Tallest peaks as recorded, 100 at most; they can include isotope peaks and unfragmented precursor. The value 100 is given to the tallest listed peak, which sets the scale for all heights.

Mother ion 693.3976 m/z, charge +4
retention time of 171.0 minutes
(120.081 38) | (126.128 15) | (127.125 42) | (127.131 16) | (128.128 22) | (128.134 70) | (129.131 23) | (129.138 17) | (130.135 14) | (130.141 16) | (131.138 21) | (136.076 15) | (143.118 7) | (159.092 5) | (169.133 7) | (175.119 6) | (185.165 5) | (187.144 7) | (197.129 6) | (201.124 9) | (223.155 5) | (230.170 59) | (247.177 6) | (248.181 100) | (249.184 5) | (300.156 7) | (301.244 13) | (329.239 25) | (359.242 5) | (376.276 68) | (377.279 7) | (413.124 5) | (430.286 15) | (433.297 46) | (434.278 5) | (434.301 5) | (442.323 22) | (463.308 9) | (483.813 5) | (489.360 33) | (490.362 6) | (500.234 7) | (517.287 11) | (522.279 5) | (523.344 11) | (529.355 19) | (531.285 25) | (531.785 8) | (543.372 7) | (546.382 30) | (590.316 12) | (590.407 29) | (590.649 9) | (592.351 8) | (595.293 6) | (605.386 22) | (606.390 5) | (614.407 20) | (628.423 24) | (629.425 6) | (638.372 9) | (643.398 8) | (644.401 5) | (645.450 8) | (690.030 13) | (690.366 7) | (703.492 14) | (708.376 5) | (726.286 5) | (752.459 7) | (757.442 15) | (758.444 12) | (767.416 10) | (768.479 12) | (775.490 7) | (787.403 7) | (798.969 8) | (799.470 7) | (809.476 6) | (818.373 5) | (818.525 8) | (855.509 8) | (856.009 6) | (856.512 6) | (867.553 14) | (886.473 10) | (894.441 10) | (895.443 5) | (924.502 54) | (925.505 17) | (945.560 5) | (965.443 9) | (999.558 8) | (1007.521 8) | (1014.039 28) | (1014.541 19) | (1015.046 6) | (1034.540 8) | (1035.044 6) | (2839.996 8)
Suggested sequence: (tmt)-VTVVFSTVFK(tmt)DDDDVVIGK(tmt)
Match confidence: 0.90
PTMs: a TMT 6/10/11-plex tag on the N-terminus, a TMT 6/10/11-plex tag on K10 and a TMT 6/10/11-plex tag on K19
Calculated mass: 2769.5773 Da
Mass error: -5.8 ppm
Share of listed intensity explained: 46%
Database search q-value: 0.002
From protein: Actin-related protein 2/3 complex subunit 2 (ARPC2, O15144)
Location: 161-179
Precursor neutral mass: 2769.561 Da
Order not shown by the fragments: S6-D14
Peak assignments: reporter (128.134), y1 (376.276), cleaved tag (230.170), y2 (433.297), reporter (127.125), imm F (120.081), y3 (546.382), b14^2+ (1014.039), b1 (329.239), b4 (628.423), reporter (129.131), reporter (128.128), reporter (131.138), b3 (529.355), b14^2+ isotope (1014.541), reporter (129.138), reporter (127.131), reporter (130.141), reporter (126.128), b2 (430.286), reporter (130.135), a1 (301.244), y4 (645.450), b5 (775.490), y1 isotope (377.279), b14^2+ 2nd isotope (1015.046), b4 isotope (629.425), y2 isotope (434.301), b7-H2O (945.560)
Probable co-eluting peptide: (tmt)-TVLAPGVVLIVQQGDLAR, 3+, precursor 693.42. Ions: y1 (175.119), y3 (359.242), y5 (531.285), b3 (543.372), b4 (614.407), b6 (768.479), y7 (787.403), b7 (867.553), y8 (886.473), y9 (999.558)

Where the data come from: Biological source: Homo sapiens. Experimental condition: material: lung tissue; clinical group: never-smoker lung adenocarcinoma without EGFR or ALK alteration; extract: tryptic peptides, high-pH reversed-phase fraction, global proteome; fraction: 21. Protein digestion was performed with trypsin. The mass spectrometer used was Q Exactive, with HCD as the fragmentation method.